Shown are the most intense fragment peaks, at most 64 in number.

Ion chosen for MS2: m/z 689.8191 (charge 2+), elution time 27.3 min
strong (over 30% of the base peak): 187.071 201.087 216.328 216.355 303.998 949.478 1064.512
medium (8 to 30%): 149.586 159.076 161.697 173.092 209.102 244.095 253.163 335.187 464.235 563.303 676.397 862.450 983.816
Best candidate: DAQDSGEIVESTK
Assignment confidence: secure, 99%
Mods: none
Formula: C55H91N15O26
Theoretical neutral mass: 1377.6260 Da
Matched intensity: 37%
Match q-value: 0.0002
Protein: Ganglioside-induced differentiation-associated protein 1 (gdap1, Q78AN2)
Residues: 22-34
Order taken from the database: D1-A2, G6-I8, S11-K13
Matched peaks: 1064.51 = y10; 187.07 = b2; 949.48 = y9; 862.45 = y8; 159.08 = a2; 563.30 = y5; 335.19 = y3; 464.24 = y4

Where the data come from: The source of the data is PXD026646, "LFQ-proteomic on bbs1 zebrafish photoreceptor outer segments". organism=Danio rerio. The sample: material: photoreceptor outer segments (retina); genotype: bbs1 knockout; time: adult, 5 months; extract: sucrose gradient enriched outer segments. The proteins underwent trypsin digestion. Acquisition: HCD on Q Exactive HF.